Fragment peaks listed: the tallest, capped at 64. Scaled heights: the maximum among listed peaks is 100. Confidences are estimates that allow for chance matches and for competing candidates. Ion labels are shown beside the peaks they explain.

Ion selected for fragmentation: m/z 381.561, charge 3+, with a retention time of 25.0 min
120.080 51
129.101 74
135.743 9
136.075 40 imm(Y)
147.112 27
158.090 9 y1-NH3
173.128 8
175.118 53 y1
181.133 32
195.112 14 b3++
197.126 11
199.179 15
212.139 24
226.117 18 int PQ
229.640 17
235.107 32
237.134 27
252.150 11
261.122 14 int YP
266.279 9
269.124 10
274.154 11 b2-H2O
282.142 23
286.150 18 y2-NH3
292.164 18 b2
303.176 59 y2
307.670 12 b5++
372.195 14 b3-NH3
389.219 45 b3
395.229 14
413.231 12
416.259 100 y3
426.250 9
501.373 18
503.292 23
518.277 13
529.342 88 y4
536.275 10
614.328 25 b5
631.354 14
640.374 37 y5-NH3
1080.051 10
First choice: KYPPQLLQR 99%
Modifications: none
Intensity explained: 53%
Bonds covered: 6 of 8
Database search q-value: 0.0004
Protein match: DNA replication licensing factor MCM7 (mcm-7, O16297)
Position in protein: 138-146
Organism: Caenorhabditis elegans
Measured neutral mass: 1141.661 Da

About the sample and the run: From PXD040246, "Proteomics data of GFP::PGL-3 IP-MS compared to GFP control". Sample organism: Caenorhabditis elegans. Experimental condition: material: embryos; treatment: heat stress (26 °C); extract: GFP-Trap immunoprecipitation. Protease: trypsin. Instrument = Orbitrap Exploris 480; fragmentation = HCD.